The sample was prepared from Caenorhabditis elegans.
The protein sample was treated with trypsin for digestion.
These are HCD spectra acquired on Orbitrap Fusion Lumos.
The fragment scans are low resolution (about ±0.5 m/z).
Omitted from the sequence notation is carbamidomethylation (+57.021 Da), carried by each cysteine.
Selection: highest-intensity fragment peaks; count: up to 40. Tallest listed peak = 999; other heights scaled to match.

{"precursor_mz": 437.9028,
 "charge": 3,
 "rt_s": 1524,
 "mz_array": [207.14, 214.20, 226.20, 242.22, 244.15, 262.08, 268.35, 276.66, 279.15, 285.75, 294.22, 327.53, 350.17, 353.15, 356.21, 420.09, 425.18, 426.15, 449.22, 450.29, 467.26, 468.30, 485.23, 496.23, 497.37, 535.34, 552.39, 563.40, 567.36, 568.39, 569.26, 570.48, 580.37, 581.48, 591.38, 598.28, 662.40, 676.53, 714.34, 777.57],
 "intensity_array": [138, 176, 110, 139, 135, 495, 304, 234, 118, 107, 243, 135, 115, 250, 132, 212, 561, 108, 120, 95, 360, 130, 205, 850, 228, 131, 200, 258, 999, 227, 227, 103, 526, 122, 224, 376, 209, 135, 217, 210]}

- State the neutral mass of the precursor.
  From (m/z − 1.00728) × 3 we get 1310.687 Da.

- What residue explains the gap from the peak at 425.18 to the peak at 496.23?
  The distance between the peaks is 71.05, which fits the residue mass of alanine (A), 71.04.

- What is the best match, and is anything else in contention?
  ELKNIFAAYDK
Chance of being right: 99%

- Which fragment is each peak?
  262.08 (y2), 425.18 (y3), 496.23 (y4), 567.36 (y5), 714.34 (y6), 535.34 (y9 2+), 485.23 (b4), 598.28 (b5), 244.15 (y2-H2O), 353.15 (b3-H2O), 467.26 (b4-H2O), 580.37 (b5-H2O), 426.15 (y3 M+1), 468.30 (b4-H2O M+1), 497.37 (y4 M+1), 568.39 (y5 M+1), 581.48 (b5-H2O M+1)

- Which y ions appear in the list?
  y2, y3, y4, y5, y6 and y9.

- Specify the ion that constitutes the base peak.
  m/z 567.36 represents y5, namely the last 5 residues (AAYDK), charge 1+.

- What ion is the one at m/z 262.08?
  The peak at m/z 262.08 is assigned to y2, which represents the last 2 residues (DK), charge 1+.

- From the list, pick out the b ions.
  b4 and b5.